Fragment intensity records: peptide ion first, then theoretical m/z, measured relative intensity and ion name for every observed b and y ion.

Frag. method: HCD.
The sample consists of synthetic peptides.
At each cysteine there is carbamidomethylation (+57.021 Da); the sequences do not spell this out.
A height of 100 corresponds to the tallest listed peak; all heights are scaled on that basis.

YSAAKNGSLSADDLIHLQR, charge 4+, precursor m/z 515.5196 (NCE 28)
175.119(10%) "y1"
251.103(24%) "b2"
277.164(13%) "y4^2"
303.178(8%) "y2"
333.706(4%) "y5^2"
389.875(3%) "y10^3"
390.248(7%) "y6^2"
416.262(16%) "y3"
427.570(2%) "y11^3"
447.761(13%) "y7^2"
505.275(21%) "y8^2"
540.793(23%) "y9^2"
553.320(35%) "y4"
556.301(18%) "y15^3"
579.980(19%) "y16^3"
584.309(61%) "y10^2"
603.659(86%) "y17^3"
632.669(100%) "y18^3"
640.852(12%) "y11^2"
666.405(11%) "y5"
684.367(4%) "y12^2"
712.878(7%) "y13^2"
769.900(12%) "y14^2"
779.368(9%) "b8"
894.516(3%) "y7"
1009.543(3%) "y8"
1167.612(2%) "y10"

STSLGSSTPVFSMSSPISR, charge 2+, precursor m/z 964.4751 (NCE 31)
175.119(6%) "y1"
189.087(4%) "b2"
262.151(2%) "y2"
276.119(5%) "b3"
389.203(2%) "b4"
446.225(3%) "b5"
472.288(11%) "y4"
533.257(2%) "b6"
559.320(6%) "y5"
604.311(4%) "y11^2"
646.352(11%) "y6"
721.336(1%) "b8"
777.392(8%) "y7"
864.424(20%) "y8"
1011.493(20%) "y9"
1110.561(4%) "y10"
1207.614(100%) "y11"
1308.662(18%) "y12"
1395.694(15%) "y13"
1482.726(12%) "y14"
1539.747(21%) "y15"
1652.831(1%) "y16"

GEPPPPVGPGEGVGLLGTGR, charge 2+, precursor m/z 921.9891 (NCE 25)
175.119(1%) "y1"
187.071(1%) "b2"
232.140(1%) "y2"
284.124(1%) "b3"
333.188(1%) "y3"
381.177(1%) "b4"
390.210(1%) "y4"
478.230(1%) "b5"
503.294(1%) "y5"
585.317(1%) "y13^2"
673.399(1%) "y7"
674.351(1%) "b7"
683.378(1%) "y15^2"
731.372(1%) "b8"
731.904(10%) "y16^2"
780.431(9%) "y17^2"
828.957(100%) "y18^2"
958.532(1%) "y10"
1014.489(1%) "b11"
1015.553(1%) "y11"
1112.606(1%) "y12"
1169.627(2%) "y13"
1170.579(1%) "b13"
1268.696(1%) "y14"
1365.749(1%) "y15"
1453.769(1%) "b16"
1462.801(3%) "y16"
1559.854(2%) "y17"
1656.907(1%) "y18"

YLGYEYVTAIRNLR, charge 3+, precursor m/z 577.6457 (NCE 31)
175.119(3%) "y1"
277.155(7%) "b2"
288.203(1%) "y2"
334.176(2%) "b3"
371.738(1%) "y6^2"
402.246(1%) "y3"
422.262(1%) "y7^2"
471.796(1%) "y8^2"
553.327(7%) "y9^2"
617.849(10%) "y10^2"
699.380(7%) "y11^2"
727.891(100%) "y12^2"
784.433(16%) "y13^2"
843.516(1%) "y7"
942.584(1%) "y8"

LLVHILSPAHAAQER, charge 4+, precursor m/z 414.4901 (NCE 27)
175.119(6%) "y1"
227.175(11%) "b2"
293.819(1%) "y8^3"
304.162(1%) "y2"
356.180(29%) "y6^2"
361.222(1%) "b10^3"
391.699(5%) "y7^2"
432.220(5%) "y3"
440.225(44%) "y8^2"
443.906(100%) "y12^3"
451.266(2%) "b13^3"
463.303(15%) "b4"
476.928(39%) "y13^3"
483.741(44%) "y9^2"
503.257(23%) "y4"
514.623(39%) "y14^3"
540.283(35%) "y10^2"
574.294(42%) "y5"
576.387(6%) "b5"
596.825(49%) "y11^2"
665.355(15%) "y12^2"
689.471(1%) "b6"
711.353(12%) "y6"
776.503(1%) "b7"
782.390(5%) "y7"
879.443(9%) "y8"
966.475(7%) "y9"
1079.559(4%) "y10"

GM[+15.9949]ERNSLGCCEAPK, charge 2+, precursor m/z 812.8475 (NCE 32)
147.113(16%) "y1"
244.166(100%) "y2"
315.203(25%) "y3"
444.245(4%) "y4"
646.298(6%) "y11^2"
691.268(7%) "b12^2"
804.367(14%) "b7"
821.328(9%) "y7"
861.388(5%) "b8"
934.412(4%) "y8"
1021.419(11%) "b9"
1310.492(18%) "b11"
1381.529(37%) "b12"

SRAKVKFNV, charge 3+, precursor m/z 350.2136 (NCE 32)
118.086(73%) "y1"
222.140(5%) "b4^2"
232.129(5%) "y2"
244.140(58%) "b2"
271.674(23%) "b5^2"
315.178(35%) "b3"
335.722(49%) "b6^2"
409.256(79%) "b7^2"
443.272(100%) "b4"
466.277(29%) "b8^2"
507.293(24%) "y4"
542.341(57%) "b5"
670.436(40%) "b6"
817.504(12%) "b7"

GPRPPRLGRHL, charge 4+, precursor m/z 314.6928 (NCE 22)
132.102(22%) "y1"
155.081(4%) "b2"
156.095(6%) "b3^2"
311.183(12%) "b3"
315.863(3%) "y8^3"
329.870(13%) "b9^3"
367.897(14%) "y9^3"
375.556(100%) "b10^3"
400.247(33%) "y10^3"
416.251(7%) "b8^2"
424.764(24%) "y7^2"
425.262(10%) "y3"
473.291(46%) "y8^2"
494.302(67%) "b9^2"

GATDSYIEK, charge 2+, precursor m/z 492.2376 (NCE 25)
129.066(39%) "b2"
147.113(15%) "y1"
230.114(15%) "b3"
276.155(16%) "y2"
345.140(3%) "b4"
389.239(9%) "y3"
428.208(73%) "y7^2"
432.173(2%) "b5"
463.727(4%) "y8^2"
552.303(12%) "y4"
595.236(3%) "b6"
639.335(52%) "y5"
708.320(2%) "b7"
754.362(62%) "y6"
855.409(100%) "y7"